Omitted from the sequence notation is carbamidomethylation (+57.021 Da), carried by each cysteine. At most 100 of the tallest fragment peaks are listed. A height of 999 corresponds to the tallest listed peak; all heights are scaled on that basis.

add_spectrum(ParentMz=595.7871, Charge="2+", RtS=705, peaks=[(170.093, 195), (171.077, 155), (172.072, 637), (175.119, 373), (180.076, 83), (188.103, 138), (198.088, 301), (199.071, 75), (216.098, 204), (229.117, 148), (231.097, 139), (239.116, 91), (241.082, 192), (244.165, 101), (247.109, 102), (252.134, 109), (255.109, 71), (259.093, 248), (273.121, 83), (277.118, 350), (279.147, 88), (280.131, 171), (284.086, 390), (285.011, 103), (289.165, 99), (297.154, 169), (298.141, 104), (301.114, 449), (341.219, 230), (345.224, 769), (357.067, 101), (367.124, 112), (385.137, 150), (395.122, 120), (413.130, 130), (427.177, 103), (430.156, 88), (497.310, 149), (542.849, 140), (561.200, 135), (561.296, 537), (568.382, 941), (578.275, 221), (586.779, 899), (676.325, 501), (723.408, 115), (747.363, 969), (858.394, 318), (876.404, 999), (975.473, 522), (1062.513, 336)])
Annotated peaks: 175.119 [y1 +R], 345.224 [y3 +GL], 561.296 [y5 +TN(+0.98)], 676.325 [y6 +D], 747.363 [y7 +A], 876.404 [y8 +E], 975.473 [y9 +V], 1062.513 [y10 +S], 216.098 [b2 +QS], 858.394 [y8-18], 198.088 [b2-18], 199.071 [b2-17], 297.154 [b3-18], 298.141 [b3-17], 427.177 [b4-17], 188.103 [a2], 586.779 [precursor-18^2+], 229.117 [internal VE]
Best candidate: QSVEADTN(+0.98)GLR
Certainty: near certain
Mods: deamidation on N8
Formula: C47H79N15O21
Precursor error: +1.8 ppm
Explained intensity: 54%
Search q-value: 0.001
Neutral mass: 1189.560 Da

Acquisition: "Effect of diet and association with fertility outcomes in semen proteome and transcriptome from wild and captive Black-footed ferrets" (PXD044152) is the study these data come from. Organism: Mustela nigripes. Semen from wild and captive black-footed ferrets kept on different diets (wild prairie dog diet, control horsemeat diet, vitamin E supplemented diet, carcass diet) was profiled by proteomics and transcriptomics to explore links between diet, captivity and fertility. For proteomics, semen from animals of the same diet group was pooled because protein amounts were small. Recorded for this sample: material: semen (pooled by diet group); method: C18 nanoLC 60 min, Orbitrap Exploris 480, data-dependent acquisition. The proteins had been digested by trypsin.